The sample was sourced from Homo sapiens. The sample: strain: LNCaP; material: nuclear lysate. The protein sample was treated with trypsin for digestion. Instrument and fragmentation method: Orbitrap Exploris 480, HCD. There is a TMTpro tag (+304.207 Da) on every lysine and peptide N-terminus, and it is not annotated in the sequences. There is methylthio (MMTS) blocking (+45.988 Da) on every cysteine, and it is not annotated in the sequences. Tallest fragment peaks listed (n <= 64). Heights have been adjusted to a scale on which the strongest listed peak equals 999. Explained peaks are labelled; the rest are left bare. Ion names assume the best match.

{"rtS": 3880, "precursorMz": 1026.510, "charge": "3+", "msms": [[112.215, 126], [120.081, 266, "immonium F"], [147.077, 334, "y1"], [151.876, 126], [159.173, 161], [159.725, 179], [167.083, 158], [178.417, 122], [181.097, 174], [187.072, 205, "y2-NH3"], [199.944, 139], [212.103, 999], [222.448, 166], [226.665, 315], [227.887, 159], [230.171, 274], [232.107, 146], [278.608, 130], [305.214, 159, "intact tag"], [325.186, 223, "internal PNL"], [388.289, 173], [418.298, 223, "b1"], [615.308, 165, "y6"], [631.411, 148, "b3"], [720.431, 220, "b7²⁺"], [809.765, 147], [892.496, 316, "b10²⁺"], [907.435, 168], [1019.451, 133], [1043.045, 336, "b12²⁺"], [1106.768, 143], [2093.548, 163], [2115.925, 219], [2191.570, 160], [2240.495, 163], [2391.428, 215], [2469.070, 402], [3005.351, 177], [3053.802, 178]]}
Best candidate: LNVFKNDQDTWDYTNPNLSGQ
Certainty: 90%
Runners-up: nothing close
Modified residues: only the fixed ones | Calculated mass: 3076.5387 Da | Intensity explained: 31% | Neutral mass: 3076.508 Da | Termini: one end was not made by the enzyme